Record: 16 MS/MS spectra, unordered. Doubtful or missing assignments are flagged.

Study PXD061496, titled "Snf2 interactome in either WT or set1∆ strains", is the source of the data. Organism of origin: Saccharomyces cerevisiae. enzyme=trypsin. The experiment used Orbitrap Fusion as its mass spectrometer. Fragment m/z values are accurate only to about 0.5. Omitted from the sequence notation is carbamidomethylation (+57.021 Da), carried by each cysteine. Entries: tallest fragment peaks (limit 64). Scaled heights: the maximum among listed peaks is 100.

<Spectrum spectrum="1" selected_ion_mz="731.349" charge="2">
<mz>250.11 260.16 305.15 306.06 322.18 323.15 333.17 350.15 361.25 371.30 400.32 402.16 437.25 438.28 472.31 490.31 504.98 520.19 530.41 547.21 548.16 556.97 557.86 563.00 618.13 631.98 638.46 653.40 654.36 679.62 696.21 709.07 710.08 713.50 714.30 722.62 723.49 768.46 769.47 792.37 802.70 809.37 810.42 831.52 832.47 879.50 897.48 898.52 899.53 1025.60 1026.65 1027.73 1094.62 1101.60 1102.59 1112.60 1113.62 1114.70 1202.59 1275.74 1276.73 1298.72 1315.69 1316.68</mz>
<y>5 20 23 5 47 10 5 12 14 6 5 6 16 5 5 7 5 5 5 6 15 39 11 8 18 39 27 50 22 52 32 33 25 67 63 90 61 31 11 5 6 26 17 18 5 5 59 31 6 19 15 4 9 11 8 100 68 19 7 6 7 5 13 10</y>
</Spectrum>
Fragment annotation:
- y2 +LK, 260.16
- y3 +T, 361.25
- y4 +E, 490.31
- y5 +Y, 653.40
- y6 +D, 768.46
- y7 +E, 897.48
- y8 +K, 1025.60
- y9 +S, 1112.60
- y9(2+), 556.97
- y10 +Y, 1275.74
- y10(2+), 638.46
- b2 +WY, 350.15
- b3 +S, 437.25
- b6 +KED, 809.37
- b8 +YE, 1101.60
- b9 +T, 1202.59
- b10 +L, 1315.69
- y4-18, 472.31
- y7-18, 879.50
- y9-18, 1094.62
- b2-17, 333.17
- b4-18, 547.21
- b6-17, 792.37
- b10-17, 1298.72
- a2, 322.18
- b4-17 or y9-18(2+), 548.16
- precursor-18(2+), 722.62
- b3 isotope, 438.28
- y5 isotope, 654.36
- y6 isotope, 769.47
- b6 isotope, 810.42
- y7 isotope, 898.52
- y8 isotope, 1026.65
- b8 isotope, 1102.59
- y9 isotope, 1113.62
- b10 isotope, 1316.68
Proposed peptide: WYSKEDYETLK [0.99]
Chemical formula: C68H96N14O22; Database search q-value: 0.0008; Protein match: Actin-related protein 7 (ARP7, Q12406); Neutral mass: 1460.683 Da

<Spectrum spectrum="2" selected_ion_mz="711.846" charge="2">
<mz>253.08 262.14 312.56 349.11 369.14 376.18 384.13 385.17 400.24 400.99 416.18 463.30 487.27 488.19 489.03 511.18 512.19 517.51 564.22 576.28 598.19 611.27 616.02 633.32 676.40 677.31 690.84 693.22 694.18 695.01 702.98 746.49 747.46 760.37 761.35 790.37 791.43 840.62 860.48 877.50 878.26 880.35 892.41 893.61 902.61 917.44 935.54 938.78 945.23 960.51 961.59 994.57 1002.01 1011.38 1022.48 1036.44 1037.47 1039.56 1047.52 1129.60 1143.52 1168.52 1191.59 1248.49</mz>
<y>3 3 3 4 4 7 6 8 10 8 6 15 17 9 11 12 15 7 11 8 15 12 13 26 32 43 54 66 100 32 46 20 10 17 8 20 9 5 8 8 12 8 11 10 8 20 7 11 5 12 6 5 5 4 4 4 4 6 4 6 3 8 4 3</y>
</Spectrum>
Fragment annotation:
- y2 +SR, 262.14
- y3 +N, 376.18
- y4 +S, 463.30
- y5 +L, 576.28
- y6 +G, 633.32
- y7 +I, 746.49
- b5, 564.22
- b6 +I, 677.31
- b7 +I, 790.37
- b9 +GL, 960.51
- b10 +S, 1047.52
- b12 +NS, 1248.49
- precursor-18(2+), 702.98
- y7 isotope, 747.46
- b7 isotope, 791.43
- b9 isotope, 961.59
Proposed peptide: DFDDAIIGLSNSR [0.99]
Chemical formula: C60H95N17O23; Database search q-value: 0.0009; Protein match: Ubiquitin ligase-binding protein BUL2 (BUL2, Q03758); Neutral mass: 1421.677 Da

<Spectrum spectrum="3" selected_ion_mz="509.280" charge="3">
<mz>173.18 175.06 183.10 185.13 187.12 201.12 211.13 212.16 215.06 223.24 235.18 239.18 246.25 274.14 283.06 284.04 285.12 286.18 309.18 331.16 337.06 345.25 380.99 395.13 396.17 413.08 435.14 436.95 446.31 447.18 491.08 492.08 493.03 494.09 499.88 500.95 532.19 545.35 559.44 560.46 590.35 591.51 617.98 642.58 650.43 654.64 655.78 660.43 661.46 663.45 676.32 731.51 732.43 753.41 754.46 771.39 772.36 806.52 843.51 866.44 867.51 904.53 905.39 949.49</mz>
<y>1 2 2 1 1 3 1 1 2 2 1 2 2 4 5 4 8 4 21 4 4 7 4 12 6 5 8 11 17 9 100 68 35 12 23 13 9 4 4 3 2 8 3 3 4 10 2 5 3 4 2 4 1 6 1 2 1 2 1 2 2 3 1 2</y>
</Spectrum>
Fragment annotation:
- y2 +VR, 274.14
- y3 +A, 345.25
- y4 +T, 446.31
- y5 +I, 559.44
- y6 +T, 660.43
- y11(2+), 663.45
- b2 +LS, 201.12
- b5 +PYE, 590.35
- b6 +Y, 753.41
- b10(2+), 591.51
- y11-18(2+), 654.64
- b11-18(2+), 617.98
- b6 isotope, 754.46
Proposed peptide: LSPYEYLTITAVR [0.90]
Chemical formula: C71H112N16O21; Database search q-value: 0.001; Protein match: Chromatin structure-remodeling complex protein RSC8 (RSC8, P43609); Neutral mass: 1524.818 Da

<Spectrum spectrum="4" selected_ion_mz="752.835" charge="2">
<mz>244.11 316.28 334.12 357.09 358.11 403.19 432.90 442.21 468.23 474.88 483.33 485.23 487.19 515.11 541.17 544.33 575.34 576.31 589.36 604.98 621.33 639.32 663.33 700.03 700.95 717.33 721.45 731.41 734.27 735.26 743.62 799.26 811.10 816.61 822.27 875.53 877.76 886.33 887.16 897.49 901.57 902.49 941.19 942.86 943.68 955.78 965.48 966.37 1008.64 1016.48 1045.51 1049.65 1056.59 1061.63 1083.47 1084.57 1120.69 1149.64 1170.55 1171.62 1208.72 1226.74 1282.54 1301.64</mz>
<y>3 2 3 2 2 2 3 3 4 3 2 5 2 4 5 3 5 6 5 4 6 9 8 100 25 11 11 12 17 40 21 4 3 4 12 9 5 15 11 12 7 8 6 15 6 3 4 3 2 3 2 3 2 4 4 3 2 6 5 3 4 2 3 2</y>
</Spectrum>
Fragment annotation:
- y4, 468.23
- y9, 897.49
- y11 +GE, 1083.47
- y12 +S, 1170.55
- b3 +FSV, 334.12
- b10, 965.48
- b3-18, 316.28
- b4-18, 403.19
- b6-18, 589.36
- b13-18, 1282.54
- y8-18 or a9, 822.27
- precursor-18(2+), 743.62
- y11 isotope, 1084.57
- y12 isotope, 1171.62
Proposed peptide: FSVSGEGEGDATYGK picked at isotope +1 [0.85]; something else [0.15]
Chemical formula: C64H94N16O26; Neutral mass: 1503.655 Da (M+1 peak)

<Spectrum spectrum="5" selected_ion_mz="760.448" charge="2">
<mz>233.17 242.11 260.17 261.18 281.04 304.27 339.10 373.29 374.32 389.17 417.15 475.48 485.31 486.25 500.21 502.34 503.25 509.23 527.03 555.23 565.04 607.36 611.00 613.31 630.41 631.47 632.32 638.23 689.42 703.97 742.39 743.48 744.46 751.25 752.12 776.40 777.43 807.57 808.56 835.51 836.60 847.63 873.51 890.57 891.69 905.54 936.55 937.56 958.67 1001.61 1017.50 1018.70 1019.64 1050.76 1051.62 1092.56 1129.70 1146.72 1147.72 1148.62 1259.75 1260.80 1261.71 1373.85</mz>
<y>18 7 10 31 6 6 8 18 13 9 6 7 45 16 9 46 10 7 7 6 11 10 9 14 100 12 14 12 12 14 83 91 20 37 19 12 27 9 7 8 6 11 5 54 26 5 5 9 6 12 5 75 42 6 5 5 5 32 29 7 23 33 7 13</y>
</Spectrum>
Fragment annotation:
- y2 +LK, 260.17
- y3 +L, 373.29
- y6 +LQE, 743.48
- y7 +F, 890.57
- y8 +Q, 1018.70
- y9 +Q, 1146.72
- y10 +L, 1259.75
- y11(2+) +F, 703.97
- b2 +IF, 261.18
- b3 +L, 374.32
- b6 +QQF, 777.43
- b10, 1260.80
- b11 +L, 1373.85
- y9-18(2+), 565.04
- a2, 233.17
- b4-17 or y4-17, 485.31
- y4 or b4, 502.34
- b5-17 or y5-17, 613.31
- y5 or b5, 630.41
- b8-17 or y8-17, 1001.61
- precursor-18(2+), 751.25
- y6 isotope, 744.46
- y7 isotope, 891.69
- y8 isotope, 1019.64
- b10 isotope, 1261.71
Proposed peptide: IFLQQFLQELLK [0.99]
Chemical formula: C74H118N16O18; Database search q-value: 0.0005; Protein match: SWI/SNF chromatin-remodeling complex subunit SWI1 (SWI1, P09547); Neutral mass: 1518.881 Da

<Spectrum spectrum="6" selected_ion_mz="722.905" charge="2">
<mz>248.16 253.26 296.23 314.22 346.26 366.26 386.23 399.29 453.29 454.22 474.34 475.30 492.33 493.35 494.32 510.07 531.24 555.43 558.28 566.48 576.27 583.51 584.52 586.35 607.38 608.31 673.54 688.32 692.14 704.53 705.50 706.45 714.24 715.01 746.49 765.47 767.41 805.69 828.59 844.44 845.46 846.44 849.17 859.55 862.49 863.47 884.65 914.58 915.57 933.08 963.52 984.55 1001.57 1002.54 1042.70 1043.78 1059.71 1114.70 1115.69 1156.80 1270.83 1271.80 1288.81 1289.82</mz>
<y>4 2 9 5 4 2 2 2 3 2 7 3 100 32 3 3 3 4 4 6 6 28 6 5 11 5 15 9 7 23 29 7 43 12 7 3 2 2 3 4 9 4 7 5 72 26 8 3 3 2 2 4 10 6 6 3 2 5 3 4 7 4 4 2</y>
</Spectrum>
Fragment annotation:
- y4, 531.24
- y6 +SF, 765.47
- y7 +P, 862.49
- b3 +ISL, 314.22
- b5 +LR, 583.51
- b7 +PS, 767.41
- b8 +F, 914.58
- b9 +Q, 1042.70
- b10 +N, 1156.80
- b11 +N, 1270.83
- y3-17, 386.23
- y7-18, 844.44
- y7-17, 845.46
- y8-17, 1001.57
- y9-17, 1114.70
- b3-18, 296.23
- a4, 399.29
- a5, 555.43
- precursor-18(2+), 714.24
- b5 isotope, 584.52
- y7-17 isotope, 846.44
- y7 isotope, 863.47
- y8-17 isotope, 1002.54
- b9 isotope, 1043.78
- y9-17 isotope, 1115.69
- b11 isotope, 1271.80
Proposed peptide: ISLLRPSFQNNR [0.99]
Chemical formula: C63H105N21O18; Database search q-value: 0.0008; Protein match: SWI/SNF global transcription activator complex subunit SWP82 (SWP82, P43554); Neutral mass: 1443.795 Da

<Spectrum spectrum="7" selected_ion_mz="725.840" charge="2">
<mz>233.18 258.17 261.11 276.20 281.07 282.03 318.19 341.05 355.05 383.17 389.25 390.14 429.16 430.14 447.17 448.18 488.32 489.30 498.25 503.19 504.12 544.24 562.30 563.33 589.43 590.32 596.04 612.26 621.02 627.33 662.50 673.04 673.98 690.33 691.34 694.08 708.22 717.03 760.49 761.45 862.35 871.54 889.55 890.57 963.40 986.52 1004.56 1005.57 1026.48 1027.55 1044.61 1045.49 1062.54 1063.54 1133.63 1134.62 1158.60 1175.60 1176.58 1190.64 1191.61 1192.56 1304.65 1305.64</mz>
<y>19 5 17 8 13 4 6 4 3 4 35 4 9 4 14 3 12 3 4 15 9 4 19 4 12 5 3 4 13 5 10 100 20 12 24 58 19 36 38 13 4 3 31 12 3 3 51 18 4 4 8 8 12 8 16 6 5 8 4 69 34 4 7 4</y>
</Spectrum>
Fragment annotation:
- y2 +EK, 276.20
- y3 +L, 389.25
- y4 +V, 488.32
- y5 +T, 589.43
- y7 +GN, 760.49
- y8 +E, 889.55
- y9 +D, 1004.56
- y10 +E, 1133.63
- y11 +G, 1190.64
- y11(2+), 596.04
- b2 +M(ox)L, 261.11
- b3 +G, 318.19
- b4 +E, 447.17
- b5 +D, 562.30
- b6 +E, 691.34
- b8 +GN, 862.35
- b9 +T, 963.40
- b10 +V, 1062.54
- b11 +L, 1175.60
- b12 +E, 1304.65
- y2-18, 258.17
- y8-18, 871.54
- y9-18, 986.52
- b4-18, 429.16
- b5-18, 544.24
- b10-18, 1044.61
- b10-17, 1045.49
- b11-17, 1158.60
- a2, 233.18
- precursor-18(2+), 717.03
- y3 isotope, 390.14
- b4 isotope, 448.18
- y4 isotope, 489.30
- b5 isotope, 563.33
- y5 isotope, 590.32
- y7 isotope, 761.45
- y8 isotope, 890.57
- y9 isotope, 1005.57
- b10 isotope, 1063.54
- y10 isotope, 1134.62
- b11 isotope, 1176.58
- y11 isotope, 1191.61
- b12 isotope, 1305.64
Proposed peptide: M(ox)LGEDEGNTVLEK [0.99]
Chemical formula: C59H99N15O25S; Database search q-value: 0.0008; Protein match: SWI/SNF global transcription activator complex subunit SWP82 (SWP82, P43554); Neutral mass: 1449.665 Da

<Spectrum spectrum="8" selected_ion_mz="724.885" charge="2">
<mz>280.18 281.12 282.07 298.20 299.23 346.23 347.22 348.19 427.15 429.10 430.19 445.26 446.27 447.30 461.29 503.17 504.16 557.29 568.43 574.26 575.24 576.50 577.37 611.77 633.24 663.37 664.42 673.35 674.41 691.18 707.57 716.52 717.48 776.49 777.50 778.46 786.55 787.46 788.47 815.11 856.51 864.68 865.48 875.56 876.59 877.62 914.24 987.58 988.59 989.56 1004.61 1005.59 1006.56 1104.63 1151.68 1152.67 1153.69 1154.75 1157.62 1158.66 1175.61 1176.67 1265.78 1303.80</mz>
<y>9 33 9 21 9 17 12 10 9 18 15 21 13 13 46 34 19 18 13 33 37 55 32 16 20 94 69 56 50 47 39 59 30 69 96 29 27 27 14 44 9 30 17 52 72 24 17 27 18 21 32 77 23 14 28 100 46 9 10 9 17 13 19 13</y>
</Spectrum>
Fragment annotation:
- y3 +AKK, 346.23
- y4 +D, 461.29
- y6 +SD, 663.37
- y7 +L, 776.49
- y8 +V, 875.56
- y9 +E, 1004.61
- y10 +F, 1151.68
- b3 +SPI, 298.20
- b4 +F, 445.26
- b5 +E, 574.26
- b6 +V, 673.35
- b7 +L, 786.55
- b9 +SD, 988.59
- y9-17, 987.58
- b3-18, 280.18
- y10(2+) or y5, 576.50
Proposed peptide: SPIFEVLSDDAKK [0.99]
Chemical formula: C65H105N15O22; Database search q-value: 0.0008; Protein match: Actin-like protein ARP9 (ARP9, Q05123); Neutral mass: 1447.755 Da

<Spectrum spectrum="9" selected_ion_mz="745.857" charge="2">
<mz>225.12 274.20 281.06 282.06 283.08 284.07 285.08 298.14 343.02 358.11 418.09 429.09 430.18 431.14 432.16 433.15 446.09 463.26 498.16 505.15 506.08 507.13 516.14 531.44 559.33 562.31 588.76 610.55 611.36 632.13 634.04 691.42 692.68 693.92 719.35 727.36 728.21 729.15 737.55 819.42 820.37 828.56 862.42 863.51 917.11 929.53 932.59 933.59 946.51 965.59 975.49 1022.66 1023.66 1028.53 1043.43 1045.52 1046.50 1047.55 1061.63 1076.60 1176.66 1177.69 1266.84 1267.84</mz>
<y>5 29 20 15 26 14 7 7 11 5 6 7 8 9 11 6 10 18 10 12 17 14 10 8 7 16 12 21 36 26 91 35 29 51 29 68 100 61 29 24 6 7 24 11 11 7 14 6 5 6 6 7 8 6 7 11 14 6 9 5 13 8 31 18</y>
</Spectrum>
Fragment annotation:
- y3 +CQR, 463.26
- y4 +V, 562.31
- y5 +E, 691.42
- y6 +K, 819.42
- y7 +L, 932.59
- y8 +E, 1061.63
- y8(2+), 531.44
- y9 +D, 1176.66
- y9(2+), 588.76
- b3 +WQD, 430.18
- b4 +E, 559.33
- b7 +LKE, 929.53
- b8 +V, 1028.53
- y8-18, 1043.43
- b2-17, 298.14
- y6 isotope, 820.37
- y7 isotope, 933.59
- y9 isotope, 1177.69
Proposed peptide: WQDELKEVCQR [0.99]
Chemical formula: C63H99N19O21S; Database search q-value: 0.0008; Protein match: ATP-dependent 6-phosphofructokinase subunit alpha (PFK1, P16861); Neutral mass: 1489.699 Da

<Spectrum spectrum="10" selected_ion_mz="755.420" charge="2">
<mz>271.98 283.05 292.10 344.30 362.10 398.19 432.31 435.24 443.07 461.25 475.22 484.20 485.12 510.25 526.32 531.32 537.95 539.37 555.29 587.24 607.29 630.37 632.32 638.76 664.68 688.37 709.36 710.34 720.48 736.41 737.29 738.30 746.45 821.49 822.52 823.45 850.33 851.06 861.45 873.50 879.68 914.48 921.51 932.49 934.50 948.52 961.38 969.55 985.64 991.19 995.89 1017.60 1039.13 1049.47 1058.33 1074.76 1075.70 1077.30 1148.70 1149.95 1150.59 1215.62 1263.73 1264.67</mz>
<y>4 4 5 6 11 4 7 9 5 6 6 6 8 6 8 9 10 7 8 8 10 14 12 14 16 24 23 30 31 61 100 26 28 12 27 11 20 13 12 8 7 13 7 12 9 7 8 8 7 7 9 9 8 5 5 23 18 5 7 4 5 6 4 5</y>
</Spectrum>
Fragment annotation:
- y3 +SQK, 362.10
- y4 +V, 461.25
- y7 +VNF, 821.49
- y8 +L, 934.50
- y10 +DT, 1150.59
- y11 +I, 1263.73
- y11(2+), 632.32
- b4, 475.22
- b9, 1049.47
- b10 +V, 1148.70
- y3-18, 344.30
- y9-18, 1017.60
- precursor-18(2+), 746.45
Proposed peptide: FVIDTLVNFVSQK [0.90]
Chemical formula: C71H112N16O20; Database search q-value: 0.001; Protein match: Protein MON2 (MON2, P48563); Neutral mass: 1508.825 Da

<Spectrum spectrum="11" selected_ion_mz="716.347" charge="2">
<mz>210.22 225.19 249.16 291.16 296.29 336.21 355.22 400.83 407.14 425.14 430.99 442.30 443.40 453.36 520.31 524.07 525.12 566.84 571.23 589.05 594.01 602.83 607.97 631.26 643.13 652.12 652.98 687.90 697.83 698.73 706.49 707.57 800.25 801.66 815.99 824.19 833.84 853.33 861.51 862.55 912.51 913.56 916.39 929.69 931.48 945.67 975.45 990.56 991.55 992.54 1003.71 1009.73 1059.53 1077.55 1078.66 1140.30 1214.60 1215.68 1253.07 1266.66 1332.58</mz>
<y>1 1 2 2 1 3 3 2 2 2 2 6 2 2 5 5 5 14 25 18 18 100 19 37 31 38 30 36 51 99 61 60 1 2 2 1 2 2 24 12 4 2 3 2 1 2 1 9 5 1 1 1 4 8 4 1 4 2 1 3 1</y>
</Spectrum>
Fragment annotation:
- y3 +HAK, 355.22
- y4 +S, 442.30
- y5 +E, 571.23
- y8 +PED, 912.51
- b4, 520.31
- b7 +PED, 861.51
- b8 +E, 990.56
- b9 +S, 1077.55
- b10 +H, 1214.60
- b10(2+), 607.97
- b9-18, 1059.53
- a3, 336.21
- b7 isotope, 862.55
- y8 isotope, 913.56
- b8 isotope, 991.55
- b9 isotope, 1078.66
- b10 isotope, 1215.68
Proposed peptide: YISRPEDESHAK [0.99]
Chemical formula: C61H94N18O22; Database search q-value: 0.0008; Protein match: Small ribosomal subunit protein bS1m (MRP51, Q02950); Neutral mass: 1430.679 Da

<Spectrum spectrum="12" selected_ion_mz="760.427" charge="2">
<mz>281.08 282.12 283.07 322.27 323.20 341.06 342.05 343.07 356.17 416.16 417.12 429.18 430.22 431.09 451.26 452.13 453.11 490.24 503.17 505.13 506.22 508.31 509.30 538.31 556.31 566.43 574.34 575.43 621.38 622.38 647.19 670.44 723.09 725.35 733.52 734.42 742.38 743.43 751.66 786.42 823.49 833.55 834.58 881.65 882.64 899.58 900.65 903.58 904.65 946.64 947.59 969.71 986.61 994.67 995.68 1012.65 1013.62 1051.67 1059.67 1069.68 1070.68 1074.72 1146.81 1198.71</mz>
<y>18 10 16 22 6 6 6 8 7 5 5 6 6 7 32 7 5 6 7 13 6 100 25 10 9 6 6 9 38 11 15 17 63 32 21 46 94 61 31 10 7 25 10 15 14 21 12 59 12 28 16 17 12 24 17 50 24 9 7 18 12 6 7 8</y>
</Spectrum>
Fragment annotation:
- y2 +FR, 322.27
- y3 +E, 451.26
- y4 +G, 508.31
- y5 +L, 621.38
- y6 +L, 734.42
- y7 +V, 833.55
- y8 +L, 946.64
- y9 +I, 1059.67
- y10 +S, 1146.81
- b6, 574.34
- b8 +LV, 786.42
- b9 +L, 899.58
- b10 +L, 1012.65
- b11 +G, 1069.68
- b12 +E, 1198.71
- y4-18, 490.24
- b4-18, 356.17
- b6-18, 556.31
- b7-17, 670.44
- b9-18, 881.65
- b10-18, 994.67
- b11-18, 1051.67
- precursor-18(2+), 751.66
- y3 isotope, 452.13
- y4 isotope, 509.30
- y5 isotope, 622.38
- y7 isotope, 834.58
- b9 isotope, 900.65
- y8 isotope, 947.59
- b10-18 isotope, 995.68
- b10 isotope, 1013.62
- b11 isotope, 1070.68
Proposed peptide: NTSASILVLLGEFR [0.99]
Chemical formula: C68H114N18O21; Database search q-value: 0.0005; Protein match: RNA polymerase-associated protein CTR9 (CTR9, P89105); Neutral mass: 1518.839 Da

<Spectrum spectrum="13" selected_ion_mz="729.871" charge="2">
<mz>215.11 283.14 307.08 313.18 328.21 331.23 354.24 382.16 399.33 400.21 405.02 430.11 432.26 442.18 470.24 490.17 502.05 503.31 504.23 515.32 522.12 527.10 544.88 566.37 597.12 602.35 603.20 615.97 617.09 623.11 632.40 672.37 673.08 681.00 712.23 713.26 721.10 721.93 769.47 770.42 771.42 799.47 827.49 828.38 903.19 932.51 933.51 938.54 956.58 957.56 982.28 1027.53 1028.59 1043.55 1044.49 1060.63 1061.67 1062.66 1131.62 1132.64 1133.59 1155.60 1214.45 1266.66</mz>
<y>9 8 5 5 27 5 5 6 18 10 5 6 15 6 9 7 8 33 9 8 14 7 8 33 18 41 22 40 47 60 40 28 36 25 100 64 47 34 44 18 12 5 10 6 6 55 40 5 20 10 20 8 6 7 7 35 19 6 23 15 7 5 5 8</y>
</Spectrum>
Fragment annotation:
- y3 +KER, 432.26
- y4 +A, 503.31
- y5 +E, 632.40
- y6 +H, 769.47
- y7 +Y, 932.51
- y8 +Q, 1060.63
- y9 +A, 1131.62
- y9(2+), 566.37
- y10(2+) +L, 623.11
- b2 +DV, 215.11
- b3 +L, 328.21
- b4 +A, 399.33
- b7 +QYH, 827.49
- b8 +E, 956.58
- b9 +A, 1027.53
- b10 +K, 1155.60
- y8-17, 1043.55
- b8-18, 938.54
- b11-18, 1266.66
- a7, 799.47
- b6-18 or y11(2+), 672.37
- precursor-18(2+), 721.10
- y4 isotope, 504.23
- y6 isotope, 770.42
- b7 isotope, 828.38
- y7 isotope, 933.51
- b8 isotope, 957.56
- b9 isotope, 1028.59
- y8 isotope, 1061.67
- y9 isotope, 1132.64
Proposed peptide: DVLAQYHEAKER [0.99]
Chemical formula: C63H99N19O21; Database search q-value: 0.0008; Protein match: Transcription regulatory protein SNF6 (SNF6, P18888); Neutral mass: 1457.727 Da

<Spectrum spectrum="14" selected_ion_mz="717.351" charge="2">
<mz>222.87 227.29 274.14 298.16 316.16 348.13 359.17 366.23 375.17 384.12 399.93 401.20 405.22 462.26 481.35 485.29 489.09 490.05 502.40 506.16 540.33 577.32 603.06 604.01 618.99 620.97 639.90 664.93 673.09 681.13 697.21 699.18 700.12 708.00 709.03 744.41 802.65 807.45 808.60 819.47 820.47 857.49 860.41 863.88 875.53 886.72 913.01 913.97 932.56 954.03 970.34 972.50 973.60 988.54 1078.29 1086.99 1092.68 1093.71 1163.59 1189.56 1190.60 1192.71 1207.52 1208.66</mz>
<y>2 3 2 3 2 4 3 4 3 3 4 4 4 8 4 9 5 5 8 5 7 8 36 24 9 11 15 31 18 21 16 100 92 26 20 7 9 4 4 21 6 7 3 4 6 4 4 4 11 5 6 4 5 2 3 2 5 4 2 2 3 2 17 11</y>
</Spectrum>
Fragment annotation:
- y3 +NSK, 348.13
- y4 +N, 462.26
- y5 +D, 577.32
- y7 +EL, 819.47
- y8 +I, 932.56
- y9 +C, 1092.68
- y10 +D, 1207.52
- b2 +II, 227.29
- b4 +DC, 502.40
- b6 +IE, 744.41
- b7 +L, 857.49
- b8 +D, 972.50
- y10-18, 1189.56
- y10-17, 1190.60
- b4-17, 485.29
- y7 isotope, 820.47
- y9 isotope, 1093.71
- y10 isotope, 1208.66
Proposed peptide: IIDCIELDNNSK [0.99]
Chemical formula: C59H100N16O23S; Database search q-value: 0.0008; Protein match: Pleckstrin homology domain protein OPY1 (OPY1, P38271); Neutral mass: 1432.687 Da

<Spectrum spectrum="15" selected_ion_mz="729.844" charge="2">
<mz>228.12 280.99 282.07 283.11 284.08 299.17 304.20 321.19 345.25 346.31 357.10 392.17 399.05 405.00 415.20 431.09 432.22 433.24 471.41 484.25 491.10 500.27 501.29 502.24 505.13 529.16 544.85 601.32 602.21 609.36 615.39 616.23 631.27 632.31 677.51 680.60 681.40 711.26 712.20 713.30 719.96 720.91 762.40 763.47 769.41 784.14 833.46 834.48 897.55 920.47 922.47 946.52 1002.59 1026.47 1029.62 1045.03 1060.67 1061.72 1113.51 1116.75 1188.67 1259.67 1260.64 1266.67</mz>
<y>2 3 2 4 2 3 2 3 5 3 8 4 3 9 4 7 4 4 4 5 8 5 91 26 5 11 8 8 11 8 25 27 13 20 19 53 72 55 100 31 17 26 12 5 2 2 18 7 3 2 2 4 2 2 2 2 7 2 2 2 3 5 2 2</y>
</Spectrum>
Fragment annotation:
- y2 +ER, 304.20
- y3 +E, 433.24
- y6 +AEE, 762.40
- y7 +A, 833.46
- y8 +L, 946.52
- y9 +N, 1060.67
- y10 +Q, 1188.67
- y11 +A, 1259.67
- b9, 897.55
- b10 +E, 1026.47
- y3-18, 415.20
- b6-17, 609.36
- b12-18, 1266.67
- precursor-18(2+), 720.91
- y6 isotope, 763.47
- y7 isotope, 834.48
- y9 isotope, 1061.72
- y11 isotope, 1260.64
Proposed peptide: AQAQNLAAEEEER [0.99]
Chemical formula: C58H95N19O25; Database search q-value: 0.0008; Protein match: Protein BNI1 (BNI1, P41832); Neutral mass: 1457.673 Da

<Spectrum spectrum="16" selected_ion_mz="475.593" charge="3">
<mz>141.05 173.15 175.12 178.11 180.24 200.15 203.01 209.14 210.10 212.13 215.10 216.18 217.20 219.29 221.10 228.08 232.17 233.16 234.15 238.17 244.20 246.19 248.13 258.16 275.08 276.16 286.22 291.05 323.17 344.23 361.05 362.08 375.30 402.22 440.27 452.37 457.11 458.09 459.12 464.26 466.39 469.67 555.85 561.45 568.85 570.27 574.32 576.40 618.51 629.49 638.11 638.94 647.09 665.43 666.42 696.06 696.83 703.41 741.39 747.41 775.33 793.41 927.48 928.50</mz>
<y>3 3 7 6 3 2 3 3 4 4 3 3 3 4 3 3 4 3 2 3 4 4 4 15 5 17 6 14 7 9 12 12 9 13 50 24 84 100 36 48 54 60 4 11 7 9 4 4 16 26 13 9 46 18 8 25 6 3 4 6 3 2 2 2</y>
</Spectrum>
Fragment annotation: -
Proposed peptide: none found
Neutral mass: 1423.757 Da